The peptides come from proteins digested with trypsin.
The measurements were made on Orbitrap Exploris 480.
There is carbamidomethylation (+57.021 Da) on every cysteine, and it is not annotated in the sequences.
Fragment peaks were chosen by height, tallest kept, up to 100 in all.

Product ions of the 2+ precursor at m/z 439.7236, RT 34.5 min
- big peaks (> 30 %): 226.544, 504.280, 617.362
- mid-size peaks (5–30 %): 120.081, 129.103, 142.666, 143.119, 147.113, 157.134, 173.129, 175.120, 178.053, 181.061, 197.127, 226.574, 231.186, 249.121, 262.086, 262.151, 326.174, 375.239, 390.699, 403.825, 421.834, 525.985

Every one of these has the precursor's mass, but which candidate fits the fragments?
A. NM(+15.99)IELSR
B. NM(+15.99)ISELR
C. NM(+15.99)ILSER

Answer: A
How many b and y ions does each candidate match? 6 for A, 4 for B and 4 for C.

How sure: confident
Matched peaks: 175.120 y_1, 262.151 y_2, 375.239 y_3, 504.280 y_4, 617.362 y_5, 262.086 b_2